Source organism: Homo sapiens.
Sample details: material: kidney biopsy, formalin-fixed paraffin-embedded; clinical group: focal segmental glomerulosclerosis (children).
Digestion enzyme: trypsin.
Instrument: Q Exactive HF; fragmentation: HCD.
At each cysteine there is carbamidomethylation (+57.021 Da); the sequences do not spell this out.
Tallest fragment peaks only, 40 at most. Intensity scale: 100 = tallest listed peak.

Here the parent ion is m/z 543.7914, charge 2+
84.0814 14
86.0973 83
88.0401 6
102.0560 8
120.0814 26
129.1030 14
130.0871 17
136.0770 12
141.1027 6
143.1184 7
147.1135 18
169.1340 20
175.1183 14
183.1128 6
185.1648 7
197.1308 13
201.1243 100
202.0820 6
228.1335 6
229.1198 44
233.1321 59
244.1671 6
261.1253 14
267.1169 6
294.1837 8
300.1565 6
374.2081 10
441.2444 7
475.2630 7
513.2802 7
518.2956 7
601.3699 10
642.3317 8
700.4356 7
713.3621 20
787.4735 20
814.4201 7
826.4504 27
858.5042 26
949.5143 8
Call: M[Oxidation]ILASNFFK
How sure: very high
Could also be: none in contention
Formula: C51H79N11O13S
Monoisotopic mass: 1085.5580 Da
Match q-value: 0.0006
Order not fixed by the main ion series: M1-I2, S5-N6
Peak assignments: immonium K-NH3 = 84.08; immonium L/I = 86.10; immonium F = 120.08; y1-H2O = 129.10; y1-NH3 = 130.09; y1 = 147.11; b2-CH4SO = 197.13; SN internal = 202.08; a2 = 233.13; b2 = 261.13; y2 = 294.18; b3 = 374.21; y3 = 441.24; y5 = 642.33; y6 = 713.36; y7 = 826.45
Likely also present: DLASVNNLLK/2 at m/z 543.82, with b2 = 229.12; b3 = 300.16; y5 = 601.37; y6 = 700.44; y7 = 787.47; y8 = 858.50